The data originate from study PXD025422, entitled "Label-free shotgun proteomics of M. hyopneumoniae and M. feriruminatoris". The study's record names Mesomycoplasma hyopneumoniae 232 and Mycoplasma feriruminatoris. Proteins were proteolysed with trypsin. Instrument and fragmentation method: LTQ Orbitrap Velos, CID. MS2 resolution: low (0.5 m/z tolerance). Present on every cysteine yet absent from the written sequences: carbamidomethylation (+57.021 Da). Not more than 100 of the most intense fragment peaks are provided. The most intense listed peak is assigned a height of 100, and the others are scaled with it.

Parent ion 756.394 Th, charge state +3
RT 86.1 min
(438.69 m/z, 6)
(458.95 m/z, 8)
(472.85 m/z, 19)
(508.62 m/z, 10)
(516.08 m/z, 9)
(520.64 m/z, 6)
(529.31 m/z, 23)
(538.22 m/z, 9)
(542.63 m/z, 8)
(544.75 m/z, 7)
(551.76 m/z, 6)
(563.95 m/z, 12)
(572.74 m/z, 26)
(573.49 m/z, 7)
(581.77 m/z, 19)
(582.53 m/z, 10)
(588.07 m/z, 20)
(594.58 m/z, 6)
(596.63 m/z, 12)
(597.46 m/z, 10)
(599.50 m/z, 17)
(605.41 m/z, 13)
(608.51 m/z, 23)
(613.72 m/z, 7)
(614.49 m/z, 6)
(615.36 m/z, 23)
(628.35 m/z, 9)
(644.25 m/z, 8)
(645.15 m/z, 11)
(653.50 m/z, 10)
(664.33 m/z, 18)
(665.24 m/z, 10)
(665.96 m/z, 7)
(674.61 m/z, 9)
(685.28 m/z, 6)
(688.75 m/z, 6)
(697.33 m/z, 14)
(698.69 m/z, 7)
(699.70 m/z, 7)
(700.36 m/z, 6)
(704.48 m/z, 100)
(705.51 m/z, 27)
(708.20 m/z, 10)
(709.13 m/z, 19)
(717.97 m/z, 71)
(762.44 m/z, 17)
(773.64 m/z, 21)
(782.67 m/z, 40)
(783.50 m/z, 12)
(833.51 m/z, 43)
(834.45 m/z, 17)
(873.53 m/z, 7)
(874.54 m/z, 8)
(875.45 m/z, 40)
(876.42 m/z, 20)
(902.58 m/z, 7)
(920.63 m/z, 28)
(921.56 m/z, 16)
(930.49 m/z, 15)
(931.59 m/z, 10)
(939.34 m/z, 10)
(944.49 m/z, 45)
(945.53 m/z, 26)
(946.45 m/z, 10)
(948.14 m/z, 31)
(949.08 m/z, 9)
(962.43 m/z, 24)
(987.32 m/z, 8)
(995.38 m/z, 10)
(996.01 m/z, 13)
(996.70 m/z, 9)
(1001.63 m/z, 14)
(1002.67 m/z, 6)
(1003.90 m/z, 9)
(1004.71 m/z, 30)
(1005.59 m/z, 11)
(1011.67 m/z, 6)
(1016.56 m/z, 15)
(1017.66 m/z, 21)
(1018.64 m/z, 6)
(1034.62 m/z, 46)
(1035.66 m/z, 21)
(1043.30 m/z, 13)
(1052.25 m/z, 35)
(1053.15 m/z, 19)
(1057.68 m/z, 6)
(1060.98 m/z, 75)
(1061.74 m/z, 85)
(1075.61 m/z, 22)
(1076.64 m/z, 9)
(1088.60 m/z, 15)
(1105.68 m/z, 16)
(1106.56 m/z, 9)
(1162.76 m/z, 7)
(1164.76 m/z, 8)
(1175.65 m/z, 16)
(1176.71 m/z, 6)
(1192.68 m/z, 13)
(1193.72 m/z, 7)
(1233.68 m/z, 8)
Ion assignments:
mz,ion
704.48,y(6)
833.51,y(7) +E
920.63,y(8) +S
1034.62,y(9) +N
1105.68,y(10) +A
1192.68,y(11) +S
653.50,y(12)++ +L
615.36,b(6)
762.44,b(7) +F
875.45,b(8) +I
962.43,b(9) +S
1075.61,b(10) +L
1162.76,b(11) +S
581.77,b(11)++
1233.68,b(12) +A
674.61,b(13)++ +N
717.97,b(14)++ +S
782.67,b(15)++ +E
874.54,b(17)++ +PS
948.14,b(18)++ +F
1004.71,b(19)++ +L
1060.98,b(20)++ +I
902.58,y(8)-H2O
1016.56,y(9)-H2O
1011.67,y(19)-H2O++
944.49,b(9)-H2O
1057.68,b(10)-H2O
1052.25,b(20)-H2O++
705.51,y(6) isotope
834.45,y(7) isotope
876.42,b(8) isotope
921.56,y(8) isotope
1035.66,y(9) isotope
1076.64,b(10) isotope
1106.56,y(10) isotope
1193.72,y(11) isotope
Sequence: RAGTNDFISLSANSEPSFLIK (99%)
Formula: C100H159N27O33
Share of listed intensity explained: 53%
Backbone bonds with an ion: 14 of 20
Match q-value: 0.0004
Species: Mesomycoplasma hyopneumoniae